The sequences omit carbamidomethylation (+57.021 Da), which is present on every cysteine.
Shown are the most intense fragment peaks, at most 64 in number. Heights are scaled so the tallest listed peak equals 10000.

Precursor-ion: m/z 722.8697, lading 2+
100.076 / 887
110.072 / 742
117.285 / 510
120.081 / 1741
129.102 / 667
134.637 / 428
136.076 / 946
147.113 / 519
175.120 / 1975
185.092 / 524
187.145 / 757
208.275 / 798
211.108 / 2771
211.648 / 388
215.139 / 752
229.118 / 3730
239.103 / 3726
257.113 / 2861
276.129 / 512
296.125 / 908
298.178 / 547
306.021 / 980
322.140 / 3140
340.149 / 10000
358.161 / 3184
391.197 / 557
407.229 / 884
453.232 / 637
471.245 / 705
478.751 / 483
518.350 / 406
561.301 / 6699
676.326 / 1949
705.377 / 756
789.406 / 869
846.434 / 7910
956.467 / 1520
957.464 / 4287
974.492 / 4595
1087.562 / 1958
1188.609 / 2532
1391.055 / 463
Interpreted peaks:
* 175.120 = y1 +R
* 391.197 = y3 +SE
* 561.301 = y5 +GL
* 676.326 = y6 +D
* 789.406 = y7 +L
* 846.434 = y8 +G
* 974.492 = y9 +Q
* 1087.562 = y10 +I
* 1188.609 = y11 +T
* 257.113 = b2 +[Delta:H(2)C(2)]-ET
* 358.161 = b3 +T
* 471.245 = b4 +I
* 956.467 = y9-H2O
* 957.464 = y9-NH3
* 478.751 = y9-H2O^2
* 239.103 = b2-H2O
* 340.149 = b3-H2O
* 453.232 = b4-H2O
* 229.118 = a2
* 187.145 = internal-TI-CO
* 215.139 = internal-TI
Best hit: [Delta:H(2)C(2)]-ETTIQGLDGLSER (0.85)
Modifications: an acetaldehyde adduct on the N-terminus
Theoretical neutral mass: 1443.7205 Da
Matched intensity: 76%
Bond coverage: 9 of 12
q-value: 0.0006
From protein: Fructose-bisphosphate aldolase B (ALDOB, P05062)
Organism: Homo sapiens
Measured neutral mass: 1443.725 Da
Order taken from the database: E1-T2, G9-L10, S11-E12

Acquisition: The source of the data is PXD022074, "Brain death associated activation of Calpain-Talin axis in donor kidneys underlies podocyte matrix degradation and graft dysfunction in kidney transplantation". Derived from Homo sapiens. The sample: run type: fraction series; material: kidney cortex biopsy, pooled; fraction: gel slice 16. Digestion was done with trypsin. Analysis was carried out on Q Exactive HF.